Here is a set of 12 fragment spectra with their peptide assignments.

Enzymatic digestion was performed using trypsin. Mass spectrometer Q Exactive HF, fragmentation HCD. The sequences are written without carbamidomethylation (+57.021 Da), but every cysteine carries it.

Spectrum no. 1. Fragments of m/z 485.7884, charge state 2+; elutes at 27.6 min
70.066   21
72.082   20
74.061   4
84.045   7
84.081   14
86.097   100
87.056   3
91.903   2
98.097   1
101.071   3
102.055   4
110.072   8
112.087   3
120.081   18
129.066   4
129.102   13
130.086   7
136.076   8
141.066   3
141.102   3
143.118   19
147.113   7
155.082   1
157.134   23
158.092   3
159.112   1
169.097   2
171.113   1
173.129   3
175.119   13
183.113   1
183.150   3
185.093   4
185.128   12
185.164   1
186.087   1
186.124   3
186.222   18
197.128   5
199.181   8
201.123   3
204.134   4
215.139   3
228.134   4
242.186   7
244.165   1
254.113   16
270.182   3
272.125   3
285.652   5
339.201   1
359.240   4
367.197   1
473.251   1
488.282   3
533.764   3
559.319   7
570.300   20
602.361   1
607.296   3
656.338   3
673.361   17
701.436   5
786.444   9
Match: ALINAELAR
Probability correct: 99%
Competing matches: none in contention
Identified fragments: 175.119 = y1, 359.240 = y3, 488.282 = y4, 559.319 = y5, 673.361 = y6, 786.444 = y7, 185.128 = b2, 158.092 = y1-NH3, 656.338 = y6-NH3, 157.134 = a2, 84.045 = immonium E-H2O, 86.097 = immonium L/I, 87.056 = immonium N, 102.055 = immonium E, 112.087 = immonium R-NH3

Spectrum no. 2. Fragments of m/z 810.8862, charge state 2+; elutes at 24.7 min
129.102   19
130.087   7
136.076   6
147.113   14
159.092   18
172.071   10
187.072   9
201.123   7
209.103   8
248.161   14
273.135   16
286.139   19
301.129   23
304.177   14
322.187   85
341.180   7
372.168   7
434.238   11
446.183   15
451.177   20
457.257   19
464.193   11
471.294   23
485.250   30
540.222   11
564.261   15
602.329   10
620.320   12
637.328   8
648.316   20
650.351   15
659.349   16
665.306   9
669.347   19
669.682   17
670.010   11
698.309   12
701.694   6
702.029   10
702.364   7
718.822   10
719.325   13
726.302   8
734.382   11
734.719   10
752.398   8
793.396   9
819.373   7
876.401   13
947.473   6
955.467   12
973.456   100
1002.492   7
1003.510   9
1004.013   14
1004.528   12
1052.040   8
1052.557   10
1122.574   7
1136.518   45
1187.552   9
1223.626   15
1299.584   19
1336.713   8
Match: LAHYYPGCGPAWTK
Probability correct: 99%
Competing matches: none in contention
Identified fragments: 147.113 = y1, 248.161 = y2, 434.238 = y3, 602.329 = y5, 659.349 = y6, 819.373 = y7, 876.401 = y8, 973.456 = y9, 1136.518 = y10, 1299.584 = y11, 718.822 = y12^2, 322.187 = b3, 485.250 = b4, 648.316 = b5, 129.102 = y1-H2O, 130.087 = y1-NH3, 304.177 = b3-H2O, 457.257 = a4, 620.320 = a5, 209.103 = internal-AH, 273.135 = internal-HY-CO, 301.129 = internal-HY, 372.168 = internal-AHY, 464.193 = internal-HYY, 540.222 = internal-PGCGPA, 136.076 = immonium Y, 159.092 = immonium W, 719.325 = y12^2+i

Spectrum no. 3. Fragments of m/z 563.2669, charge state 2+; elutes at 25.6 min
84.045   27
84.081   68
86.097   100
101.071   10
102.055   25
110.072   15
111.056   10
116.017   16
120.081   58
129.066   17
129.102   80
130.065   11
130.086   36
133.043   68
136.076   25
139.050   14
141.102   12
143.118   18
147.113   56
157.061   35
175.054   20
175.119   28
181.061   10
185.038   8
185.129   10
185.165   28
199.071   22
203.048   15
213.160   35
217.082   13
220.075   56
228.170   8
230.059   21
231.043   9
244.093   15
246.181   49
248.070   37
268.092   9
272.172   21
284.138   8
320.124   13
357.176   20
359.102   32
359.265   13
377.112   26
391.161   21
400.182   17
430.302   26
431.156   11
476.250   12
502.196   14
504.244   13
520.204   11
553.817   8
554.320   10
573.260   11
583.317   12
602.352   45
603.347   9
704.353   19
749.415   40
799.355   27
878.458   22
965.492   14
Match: CSEFGDAIVK
Probability correct: 99%
Competing matches: none in contention
Identified fragments: 147.113 = y1, 246.181 = y2, 359.265 = y3, 430.302 = y4, 602.352 = y6, 749.415 = y7, 878.458 = y8, 965.492 = y9, 248.070 = b2, 377.112 = b3, 129.102 = y1-H2O, 130.086 = y1-NH3, 228.170 = y2-H2O, 230.059 = b2-H2O, 359.102 = b3-H2O, 133.043 = a1, 220.075 = a2, 185.129 = internal-AI, 185.165 = internal-IV-CO, 199.071 = internal-SE-H2O, 213.160 = internal-IV, 217.082 = internal-SE, 244.093 = internal-GDA, 320.124 = internal-FGD, 357.176 = internal-GDAI, 391.161 = internal-FGDA, 84.045 = immonium E-H2O, 84.081 = immonium K-NH3, 86.097 = immonium L/I, 102.055 = immonium E, 120.081 = immonium F

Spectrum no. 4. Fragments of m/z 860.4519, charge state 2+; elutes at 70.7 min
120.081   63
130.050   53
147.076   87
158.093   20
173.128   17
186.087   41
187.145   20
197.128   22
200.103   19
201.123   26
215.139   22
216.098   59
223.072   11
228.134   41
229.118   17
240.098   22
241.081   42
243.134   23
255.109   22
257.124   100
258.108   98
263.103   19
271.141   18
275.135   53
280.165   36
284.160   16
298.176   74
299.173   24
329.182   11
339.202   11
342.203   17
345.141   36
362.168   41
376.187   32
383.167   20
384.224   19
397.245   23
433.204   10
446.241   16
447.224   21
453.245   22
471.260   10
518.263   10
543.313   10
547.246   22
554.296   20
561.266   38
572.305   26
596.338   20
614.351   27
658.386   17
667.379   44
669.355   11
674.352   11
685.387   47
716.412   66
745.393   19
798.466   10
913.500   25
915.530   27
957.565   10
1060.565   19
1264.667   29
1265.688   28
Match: ITTVQAAIDFINASQQ
Probability correct: 99%
Competing matches: none in contention
Identified fragments: 147.076 = y1, 275.135 = y2, 362.168 = y3, 433.204 = y4, 547.246 = y5, 215.139 = b2, 543.313 = b5, 614.351 = b6, 685.387 = b7, 798.466 = b8, 913.500 = b9, 1060.565 = b10, 130.050 = y1-NH3, 257.124 = y2-H2O, 258.108 = y2-NH3, 345.141 = y3-NH3, 197.128 = b2-H2O, 298.176 = b3-H2O, 397.245 = b4-H2O, 596.338 = b6-H2O, 667.379 = b7-H2O, 187.145 = a2, 158.093 = internal-NA-CO, 173.128 = internal-TV-CO, 186.087 = internal-NA, 200.103 = internal-QA, 201.123 = internal-TV, 216.098 = internal-SQ, 228.134 = internal-VQ, 229.118 = internal-ID, 263.103 = internal-DF, 271.141 = internal-QAA, 299.173 = internal-VQA, 329.182 = internal-TVQ, 376.187 = internal-IDF, 384.224 = internal-QAAI, 446.241 = internal-FINA, 447.224 = internal-AIDF, 120.081 = immonium F

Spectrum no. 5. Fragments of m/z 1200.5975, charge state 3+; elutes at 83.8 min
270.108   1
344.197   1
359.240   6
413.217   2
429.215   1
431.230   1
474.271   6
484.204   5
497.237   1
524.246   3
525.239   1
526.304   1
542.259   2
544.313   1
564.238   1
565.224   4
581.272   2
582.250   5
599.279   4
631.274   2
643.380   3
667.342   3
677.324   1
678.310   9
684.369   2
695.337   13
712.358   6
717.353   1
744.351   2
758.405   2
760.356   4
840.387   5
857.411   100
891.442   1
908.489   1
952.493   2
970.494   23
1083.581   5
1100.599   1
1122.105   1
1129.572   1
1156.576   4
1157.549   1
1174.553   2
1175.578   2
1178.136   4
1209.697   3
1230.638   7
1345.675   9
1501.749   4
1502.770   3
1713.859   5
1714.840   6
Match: EANNLGIPVFSIVDTNSDPDGVDFIIPGNDDAIR
Probability correct: 90%
Competing matches: none in contention
Identified fragments: 359.240 = y3, 474.271 = y4, 760.356 = y7, 857.411 = y8, 429.215 = y8^2, 970.494 = y9, 1083.581 = y10, 1230.638 = y11, 1345.675 = y12, 1501.749 = y14, 1713.859 = y16, 542.259 = b5, 599.279 = b6, 712.358 = b7, 908.489 = b9, 840.387 = y8-NH3, 952.493 = y9-H2O, 524.246 = b5-H2O, 525.239 = b5-NH3, 581.272 = b6-H2O, 582.250 = b6-NH3, 695.337 = b7-NH3, 891.442 = b9-NH3, 684.369 = a7, 270.108 = internal-PDG, 344.197 = internal-PVF, 413.217 = internal-ANNL, 431.230 = internal-PVFS, 484.204 = internal-PDGVD, 544.313 = internal-PVFSI, 631.274 = internal-PDGVDF, 643.380 = internal-PVFSIV

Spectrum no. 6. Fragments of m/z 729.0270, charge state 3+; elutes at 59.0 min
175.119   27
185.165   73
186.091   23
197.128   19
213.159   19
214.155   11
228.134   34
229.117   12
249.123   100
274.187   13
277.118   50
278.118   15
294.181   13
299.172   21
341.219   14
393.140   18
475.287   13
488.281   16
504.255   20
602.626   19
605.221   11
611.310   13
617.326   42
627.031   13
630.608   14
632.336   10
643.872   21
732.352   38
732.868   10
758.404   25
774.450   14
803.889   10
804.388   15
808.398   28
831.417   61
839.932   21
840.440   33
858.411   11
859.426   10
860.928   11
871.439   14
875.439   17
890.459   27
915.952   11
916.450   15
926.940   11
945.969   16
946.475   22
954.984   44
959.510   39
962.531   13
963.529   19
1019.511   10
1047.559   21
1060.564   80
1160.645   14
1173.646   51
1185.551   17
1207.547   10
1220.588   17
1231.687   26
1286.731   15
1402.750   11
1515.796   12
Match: FEETYNDLLTKVDELAER
Probability correct: 99%
Competing matches: none in contention
Identified fragments: 175.119 = y1, 488.281 = y4, 617.326 = y5, 732.352 = y6, 831.417 = y7, 959.510 = y8, 1060.564 = y9, 1173.646 = y10, 1286.731 = y11, 643.872 = y11^2, 1515.796 = y13, 758.404 = y13^2, 839.932 = y14^2, 890.459 = y15^2, 954.984 = y16^2, 1019.511 = y17^2, 277.118 = b2, 945.969 = y16-H2O^2, 946.475 = y16-NH3^2, 249.123 = a2, 229.117 = internal-DL, 393.140 = internal-YND, 840.440 = y14^2+i

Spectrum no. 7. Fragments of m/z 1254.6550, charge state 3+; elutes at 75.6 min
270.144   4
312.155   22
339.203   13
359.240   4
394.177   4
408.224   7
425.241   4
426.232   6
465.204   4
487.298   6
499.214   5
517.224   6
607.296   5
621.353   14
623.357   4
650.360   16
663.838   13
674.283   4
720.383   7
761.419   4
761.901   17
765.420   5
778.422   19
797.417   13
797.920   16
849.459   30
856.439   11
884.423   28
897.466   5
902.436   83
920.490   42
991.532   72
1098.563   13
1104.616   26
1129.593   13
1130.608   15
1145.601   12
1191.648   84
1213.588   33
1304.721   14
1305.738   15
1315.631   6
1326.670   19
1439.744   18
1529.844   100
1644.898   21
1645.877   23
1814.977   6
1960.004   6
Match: (-17.03)-QANPAM(+15.99)KGPIPVDLLTASGSGLDPQISLAAAQYQLAR
Probability correct: 90%
Competing matches: none in contention
Identified fragments: 359.240 = y3, 487.298 = y4, 650.360 = y5, 778.422 = y6, 849.459 = y7, 920.490 = y8, 991.532 = y9, 1104.616 = y10, 1191.648 = y11, 1304.721 = y12, 1529.844 = y14, 765.420 = y14^2, 1814.977 = y17, 394.177 = b4, 465.204 = b5, 1645.877 = b16, 312.155 = internal-PVD, 339.203 = internal-PQI, 425.241 = internal-IPVD, 426.232 = internal-PQIS

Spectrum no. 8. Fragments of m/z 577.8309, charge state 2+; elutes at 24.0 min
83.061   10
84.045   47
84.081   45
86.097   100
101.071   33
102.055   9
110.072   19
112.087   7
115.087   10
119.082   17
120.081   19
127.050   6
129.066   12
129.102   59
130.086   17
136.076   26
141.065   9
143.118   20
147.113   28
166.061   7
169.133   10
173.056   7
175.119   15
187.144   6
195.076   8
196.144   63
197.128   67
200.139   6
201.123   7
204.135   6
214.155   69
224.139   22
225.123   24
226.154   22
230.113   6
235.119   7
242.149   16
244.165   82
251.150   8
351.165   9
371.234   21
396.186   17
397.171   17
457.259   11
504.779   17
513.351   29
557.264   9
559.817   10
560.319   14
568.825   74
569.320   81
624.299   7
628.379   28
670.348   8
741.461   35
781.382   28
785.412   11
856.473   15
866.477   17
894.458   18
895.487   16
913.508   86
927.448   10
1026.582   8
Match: QLGDIDRLPK
Probability correct: 99%
Competing matches: none in contention
Identified fragments: 147.113 = y1, 244.165 = y2, 513.351 = y4, 628.379 = y5, 741.461 = y6, 371.234 = y6^2, 913.508 = y8, 457.259 = y8^2, 242.149 = b2, 504.779 = b9^2, 129.102 = y1-H2O, 130.086 = y1-NH3, 226.154 = y2-H2O, 224.139 = b2-H2O, 225.123 = b2-NH3, 396.186 = b4-H2O, 397.171 = b4-NH3, 624.299 = b6-H2O, 781.382 = b7-NH3, 101.071 = a1, 214.155 = a2, 568.825 = p-H2O^2, 569.320 = p-NH3^2, 173.056 = internal-GD, 84.045 = immonium Q-NH3, 84.081 = immonium K-NH3, 86.097 = immonium L/I, 112.087 = immonium R-NH3

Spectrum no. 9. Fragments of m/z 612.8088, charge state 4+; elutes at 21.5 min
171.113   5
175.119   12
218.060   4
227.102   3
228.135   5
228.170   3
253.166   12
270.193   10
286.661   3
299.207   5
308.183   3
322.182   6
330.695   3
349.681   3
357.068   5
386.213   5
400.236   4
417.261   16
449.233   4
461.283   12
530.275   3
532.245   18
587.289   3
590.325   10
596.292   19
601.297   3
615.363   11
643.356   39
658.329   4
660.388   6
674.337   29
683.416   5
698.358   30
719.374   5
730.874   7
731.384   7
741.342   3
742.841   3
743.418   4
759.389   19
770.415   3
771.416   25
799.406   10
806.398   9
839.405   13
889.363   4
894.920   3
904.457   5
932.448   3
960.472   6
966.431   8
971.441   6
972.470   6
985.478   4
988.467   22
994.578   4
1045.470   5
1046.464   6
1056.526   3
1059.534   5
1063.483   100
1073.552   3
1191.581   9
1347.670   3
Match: IRFPEQCGIGVKPCSEEGTKR
Probability correct: 99%
Competing matches: none in contention
Identified fragments: 175.119 = y1, 461.283 = y4, 590.325 = y5, 719.374 = y6, 806.398 = y7, 966.431 = y8, 1063.483 = y9, 532.245 = y9^2, 1191.581 = y10, 596.292 = y10^2, 1347.670 = y12, 674.337 = y12^2, 730.874 = y13^2, 759.389 = y14^2, 839.405 = y15^2, 270.193 = b2, 417.261 = b3, 643.356 = b5, 322.182 = b5^2, 771.416 = b6, 386.213 = b6^2, 988.467 = b8, 286.661 = y5-H2O^2, 1045.470 = y9-H2O, 1046.464 = y9-NH3, 587.289 = y10-H2O^2, 894.920 = y16-NH3^2, 253.166 = b2-NH3, 400.236 = b3-NH3, 971.441 = b8-NH3, 615.363 = a5, 743.418 = a6, 960.472 = a8, 171.113 = internal-GI, 218.060 = internal-CG, 227.102 = internal-PE, 228.135 = internal-GIG, 228.170 = internal-VK, 530.275 = internal-RFPE

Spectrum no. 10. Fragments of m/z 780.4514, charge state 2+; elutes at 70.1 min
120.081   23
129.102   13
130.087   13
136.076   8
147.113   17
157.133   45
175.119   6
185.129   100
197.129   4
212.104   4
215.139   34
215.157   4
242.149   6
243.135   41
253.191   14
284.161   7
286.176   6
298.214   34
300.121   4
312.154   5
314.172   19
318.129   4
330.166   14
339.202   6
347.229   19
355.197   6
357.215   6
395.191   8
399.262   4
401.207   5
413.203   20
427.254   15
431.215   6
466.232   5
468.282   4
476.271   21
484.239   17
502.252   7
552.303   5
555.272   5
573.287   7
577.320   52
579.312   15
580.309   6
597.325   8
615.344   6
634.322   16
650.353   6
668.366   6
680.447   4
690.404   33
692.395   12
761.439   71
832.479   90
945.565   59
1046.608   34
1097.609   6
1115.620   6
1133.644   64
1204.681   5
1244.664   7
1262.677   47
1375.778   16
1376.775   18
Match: LALESTLAAITESLK
Probability correct: 99%
Competing matches: none in contention
Identified fragments: 147.113 = y1, 347.229 = y3, 476.271 = y4, 577.320 = y5, 690.404 = y6, 761.439 = y7, 832.479 = y8, 945.565 = y9, 1046.608 = y10, 1133.644 = y11, 1262.677 = y12, 1375.778 = y13, 185.129 = b2, 298.214 = b3, 427.254 = b4, 129.102 = y1-H2O, 130.087 = y1-NH3, 1115.620 = y11-H2O, 1244.664 = y12-H2O, 597.325 = b6-H2O, 157.133 = a2, 399.262 = a4, 197.129 = internal-TL-H2O, 215.139 = internal-TL, 243.135 = internal-LE, 286.176 = internal-TLA, 300.121 = internal-EST-H2O, 312.154 = internal-LES-H2O, 314.172 = internal-ALE, 318.129 = internal-EST, 330.166 = internal-LES, 357.215 = internal-TLAA, 431.215 = internal-LEST, 1376.775 = y13+i

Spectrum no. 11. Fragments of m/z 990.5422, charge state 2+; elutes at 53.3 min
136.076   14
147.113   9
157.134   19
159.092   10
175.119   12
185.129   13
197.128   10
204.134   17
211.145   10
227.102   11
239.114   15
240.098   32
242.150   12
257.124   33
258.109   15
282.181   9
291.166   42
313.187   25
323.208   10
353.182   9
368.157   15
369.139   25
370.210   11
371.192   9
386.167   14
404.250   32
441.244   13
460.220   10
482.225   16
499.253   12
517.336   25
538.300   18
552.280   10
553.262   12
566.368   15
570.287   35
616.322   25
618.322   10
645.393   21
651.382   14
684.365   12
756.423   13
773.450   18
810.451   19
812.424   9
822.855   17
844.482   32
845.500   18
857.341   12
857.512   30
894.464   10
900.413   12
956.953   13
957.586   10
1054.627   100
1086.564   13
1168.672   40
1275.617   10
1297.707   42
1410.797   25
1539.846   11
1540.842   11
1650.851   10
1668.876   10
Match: AIQQEIENPLAQQILSGK
Probability correct: 99%
Competing matches: none in contention
Identified fragments: 147.113 = y1, 204.134 = y2, 291.166 = y3, 404.250 = y4, 517.336 = y5, 645.393 = y6, 773.450 = y7, 844.482 = y8, 957.586 = y9, 1054.627 = y10, 1168.672 = y11, 1297.707 = y12, 1410.797 = y13, 1539.846 = y14, 185.129 = b2, 313.187 = b3, 441.244 = b4, 570.287 = b5, 812.424 = b7, 756.423 = y7-NH3, 1650.851 = y15-NH3, 552.280 = b5-H2O, 553.262 = b5-NH3, 157.134 = a2, 211.145 = internal-PL, 240.098 = internal-QE-H2O, 242.150 = internal-IQ, 257.124 = internal-QQ, 258.109 = internal-QE, 282.181 = internal-PLA, 353.182 = internal-QEI-H2O, 368.157 = internal-QQE-H2O, 370.210 = internal-IQQ, 371.192 = internal-QEI, 386.167 = internal-QQE, 499.253 = internal-IQQE, 538.300 = internal-PLAQQ, 651.382 = internal-PLAQQI, 1540.842 = y14+i

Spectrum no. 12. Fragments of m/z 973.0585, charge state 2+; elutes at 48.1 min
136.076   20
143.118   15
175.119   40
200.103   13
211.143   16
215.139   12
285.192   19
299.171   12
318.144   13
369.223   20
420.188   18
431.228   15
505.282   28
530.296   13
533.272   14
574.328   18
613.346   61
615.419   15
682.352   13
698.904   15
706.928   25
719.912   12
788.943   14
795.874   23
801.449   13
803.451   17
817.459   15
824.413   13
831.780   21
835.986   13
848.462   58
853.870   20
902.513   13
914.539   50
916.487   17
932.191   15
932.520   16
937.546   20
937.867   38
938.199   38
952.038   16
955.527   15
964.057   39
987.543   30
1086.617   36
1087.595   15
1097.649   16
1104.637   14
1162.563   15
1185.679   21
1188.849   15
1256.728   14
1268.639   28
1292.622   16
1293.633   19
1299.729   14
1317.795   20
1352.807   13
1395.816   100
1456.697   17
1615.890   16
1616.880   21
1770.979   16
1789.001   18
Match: AAGIGYPLVVRPSYVLGGR
Probability correct: 90%
Competing matches: none in contention
Identified fragments: 175.119 = y1, 848.462 = y8, 706.928 = y13^2, 200.103 = b3, 533.272 = b6, 1097.649 = b11, 1770.979 = b18, 987.543 = y9-NH3, 1185.679 = y11-NH3, 1395.816 = y13-NH3, 1615.890 = y15-NH3, 964.057 = p-H2O^2, 299.171 = internal-AGIG, 318.144 = internal-GYP, 431.228 = internal-IGYP, 136.076 = immonium Y